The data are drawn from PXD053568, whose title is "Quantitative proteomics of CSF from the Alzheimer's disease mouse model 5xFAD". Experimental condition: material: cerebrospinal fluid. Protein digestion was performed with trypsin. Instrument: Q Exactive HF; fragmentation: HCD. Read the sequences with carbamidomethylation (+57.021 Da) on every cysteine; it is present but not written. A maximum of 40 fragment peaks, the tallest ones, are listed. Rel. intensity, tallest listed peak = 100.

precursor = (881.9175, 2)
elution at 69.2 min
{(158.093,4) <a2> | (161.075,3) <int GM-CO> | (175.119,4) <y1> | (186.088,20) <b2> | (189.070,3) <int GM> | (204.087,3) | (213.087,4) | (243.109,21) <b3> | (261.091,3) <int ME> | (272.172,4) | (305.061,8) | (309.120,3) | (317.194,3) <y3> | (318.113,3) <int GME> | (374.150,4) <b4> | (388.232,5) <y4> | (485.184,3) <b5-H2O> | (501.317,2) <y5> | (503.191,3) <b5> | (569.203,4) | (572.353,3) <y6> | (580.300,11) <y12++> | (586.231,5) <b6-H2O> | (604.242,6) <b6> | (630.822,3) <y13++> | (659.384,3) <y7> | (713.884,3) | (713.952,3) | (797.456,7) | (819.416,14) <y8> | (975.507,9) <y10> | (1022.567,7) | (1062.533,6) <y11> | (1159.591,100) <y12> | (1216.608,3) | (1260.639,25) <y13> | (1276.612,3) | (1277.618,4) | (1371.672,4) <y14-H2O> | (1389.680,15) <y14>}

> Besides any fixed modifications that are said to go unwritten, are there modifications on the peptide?
The answer is no.

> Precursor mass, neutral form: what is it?
First m/z − 1.00728, then × 2: 1761.820 Da.

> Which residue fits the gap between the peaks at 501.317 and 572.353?
Gap 71.036: alanine (A), residue mass 71.037.

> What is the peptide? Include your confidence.
NAGMETPSGVCSALAAAR 99%